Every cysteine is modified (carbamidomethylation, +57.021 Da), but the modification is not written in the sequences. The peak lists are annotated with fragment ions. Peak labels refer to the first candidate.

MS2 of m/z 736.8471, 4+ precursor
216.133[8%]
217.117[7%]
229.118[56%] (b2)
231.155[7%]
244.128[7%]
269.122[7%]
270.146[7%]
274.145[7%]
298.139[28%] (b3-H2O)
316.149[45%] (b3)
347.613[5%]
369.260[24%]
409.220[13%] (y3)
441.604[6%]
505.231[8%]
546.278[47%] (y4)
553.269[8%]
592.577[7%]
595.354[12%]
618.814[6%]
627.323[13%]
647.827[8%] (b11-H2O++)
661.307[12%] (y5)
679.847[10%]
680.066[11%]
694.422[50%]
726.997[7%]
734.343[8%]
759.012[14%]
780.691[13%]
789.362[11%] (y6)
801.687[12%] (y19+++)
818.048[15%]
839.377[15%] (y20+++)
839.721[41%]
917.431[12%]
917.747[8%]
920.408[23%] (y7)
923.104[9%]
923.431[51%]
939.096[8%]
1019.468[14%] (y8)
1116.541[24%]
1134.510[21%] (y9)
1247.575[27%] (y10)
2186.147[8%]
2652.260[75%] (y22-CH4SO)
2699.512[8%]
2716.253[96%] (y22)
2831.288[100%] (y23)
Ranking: {"IDSLLENDRQQTHM[Oxidation]LDVMQDHFSR": "98%"}
Modified residues: oxidation on M14; Monoisotopic mass: 2943.3603 Da; Share of listed intensity explained: 58%; Backbone bonds with an ion: 13 of 23; Protein: Clusterin (CLU, P10909); Organism: Homo sapiens; Precursor neutral mass: 2943.359 Da; Order not shown by the fragments: E6-M14, F22-R24

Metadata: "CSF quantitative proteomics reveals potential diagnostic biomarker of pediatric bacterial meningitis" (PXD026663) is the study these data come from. This one is from Homo sapiens. Conditions of this sample: material: cerebrospinal fluid. Protease used: trypsin. Acquisition instrument: Q Exactive. Fragment m/z values are singly charged equivalents where a charge could be assigned, and as recorded otherwise.